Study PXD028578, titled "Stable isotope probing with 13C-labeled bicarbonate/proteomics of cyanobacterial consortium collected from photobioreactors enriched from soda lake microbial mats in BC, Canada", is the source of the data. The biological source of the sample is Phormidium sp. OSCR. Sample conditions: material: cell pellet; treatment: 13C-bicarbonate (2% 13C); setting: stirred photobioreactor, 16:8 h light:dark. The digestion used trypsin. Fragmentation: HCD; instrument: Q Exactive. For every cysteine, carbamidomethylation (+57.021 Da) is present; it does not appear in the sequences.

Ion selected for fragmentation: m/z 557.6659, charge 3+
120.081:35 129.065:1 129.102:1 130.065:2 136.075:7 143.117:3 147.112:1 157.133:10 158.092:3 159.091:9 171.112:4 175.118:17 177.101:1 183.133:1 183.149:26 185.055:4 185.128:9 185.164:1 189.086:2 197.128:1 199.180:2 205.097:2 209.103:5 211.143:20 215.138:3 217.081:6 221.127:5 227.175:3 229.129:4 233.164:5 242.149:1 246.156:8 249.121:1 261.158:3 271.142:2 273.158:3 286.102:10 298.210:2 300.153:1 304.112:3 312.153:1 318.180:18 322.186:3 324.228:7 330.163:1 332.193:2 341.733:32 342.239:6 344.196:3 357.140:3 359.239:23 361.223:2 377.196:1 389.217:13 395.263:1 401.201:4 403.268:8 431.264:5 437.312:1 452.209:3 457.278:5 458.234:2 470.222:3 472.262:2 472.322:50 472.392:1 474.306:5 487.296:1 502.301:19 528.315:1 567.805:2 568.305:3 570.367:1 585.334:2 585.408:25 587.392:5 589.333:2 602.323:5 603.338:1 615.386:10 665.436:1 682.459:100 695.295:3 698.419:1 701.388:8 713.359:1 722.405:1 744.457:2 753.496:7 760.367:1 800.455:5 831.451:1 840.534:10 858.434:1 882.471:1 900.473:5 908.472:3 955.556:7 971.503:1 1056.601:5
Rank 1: LGFIALTDSAPLIIAR, confident
Modifications: none
Theoretical neutral mass: 1669.9767 Da
Precursor mass error: -0.5 ppm
Backbone bonds with an ion: 14 of 15
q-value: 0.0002
Fragment annotation: 120.081: immonium F | 143.117: a2 | 157.133: int IA-CO | 158.092: y1-NH3 | 171.112: b2 | 175.118: y1 | 177.101: int GF-CO | 183.149: int PL-CO | 185.128: int IA | 189.086: int TD-CO | 197.128: int LT-H2O | 199.180: int LI-CO | 205.097: int GF | 211.143: int PL | 215.138: int LT | 217.081: int TD | 227.175: int LI | 229.129: y2-NH3 | 233.164: int FI-CO | 246.156: y2 | 261.158: int FI | 286.102: int TDS-H2O | 298.210: int IAL | 304.112: int TDS | 312.153: int LTD-H2O | 318.180: b3 | 324.228: int PLI | 330.163: int LTD | 341.733: y6++ | 359.239: y3 | 389.217: int GFIA | 395.263: int APLI | 401.201: int ALTD | 403.268: a4 | 431.264: b4 | 437.312: int PLII | 472.322: y4 | 474.306: a5 | 502.301: b5 | 585.408: y5 | 587.392: a6 | 615.386: b6 | 665.436: y6-NH3 | 682.459: y6 | 698.419: b7-H2O | 753.496: y7 | 831.451: b8 | 840.534: y8 | 900.473: b9-H2O | 955.556: y9 | 1056.601: y10